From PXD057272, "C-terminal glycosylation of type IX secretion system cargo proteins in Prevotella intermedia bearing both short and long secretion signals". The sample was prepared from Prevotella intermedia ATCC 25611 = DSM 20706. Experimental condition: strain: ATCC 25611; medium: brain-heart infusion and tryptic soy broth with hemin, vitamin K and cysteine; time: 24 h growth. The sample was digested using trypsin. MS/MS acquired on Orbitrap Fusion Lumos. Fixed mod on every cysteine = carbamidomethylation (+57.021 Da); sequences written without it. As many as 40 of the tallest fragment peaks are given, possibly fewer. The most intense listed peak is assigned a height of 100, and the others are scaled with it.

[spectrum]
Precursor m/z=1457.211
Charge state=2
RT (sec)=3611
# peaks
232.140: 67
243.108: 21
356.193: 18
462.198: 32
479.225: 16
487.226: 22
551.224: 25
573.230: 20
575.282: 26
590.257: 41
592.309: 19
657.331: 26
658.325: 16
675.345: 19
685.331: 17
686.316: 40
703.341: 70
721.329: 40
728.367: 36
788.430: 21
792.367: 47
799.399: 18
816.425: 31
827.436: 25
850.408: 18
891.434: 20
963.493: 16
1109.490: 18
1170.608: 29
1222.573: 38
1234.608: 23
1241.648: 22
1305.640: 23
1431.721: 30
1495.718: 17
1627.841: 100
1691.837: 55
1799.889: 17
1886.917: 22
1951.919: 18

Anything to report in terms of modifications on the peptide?
Yes, the peptide bears oxidation to kynurenine on W14 and oxidation on M24.

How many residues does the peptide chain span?
The peptide has 27 residues.

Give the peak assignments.
232.140: y2 +GR; 551.224: y5 +GM[Oxidation]D; 721.329: y7 +GL; 792.367: y8 +A; 891.434: y9 +V; 1234.608: y12 +TLE; 1305.640: y13 +A; 1495.718: y14 +W[Trp->Kynurenin]; 1691.837: y16 +PV; 575.282: b5; 703.341: b6 +Q; 816.425: b7 +L; 963.493: b8 +F; 1222.573: b11 +SGD; 487.226: y5-CH4SO; 657.331: y7-CH4SO; 728.367: y8-CH4SO; 827.436: y9-CH4SO; 1170.608: y12-CH4SO; 1241.648: y13-CH4SO; 1431.721: y14-CH4SO; 1627.841: y16-CH4SO; 1799.889: y18-CH4SO; 1886.917: y19-CH4SO; 685.331: b6-H2O; 686.316: b6-NH3; 799.399: b7-NH3; 675.345: a6; 788.430: a7; 243.108: internal NQ; 356.193: internal NQL; 462.198: internal PSYN; 590.257: internal PSYNQ

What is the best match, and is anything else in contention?
IPSYNQLFSGDPVW[Trp->Kynurenin]ATLEVAGLGM[Oxidation]DGR
Confidence: strong
Lower-ranked matches: none close

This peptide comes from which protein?
Formate acetyltransferase (pflB, A0A2G8I7X0), residues 313 to 339; the same sequence is also encoded elsewhere (other genes: 2).

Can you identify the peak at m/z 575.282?
Identity of m/z 575.282: b5 - the first 5 residues (IPSYN), charge 1+.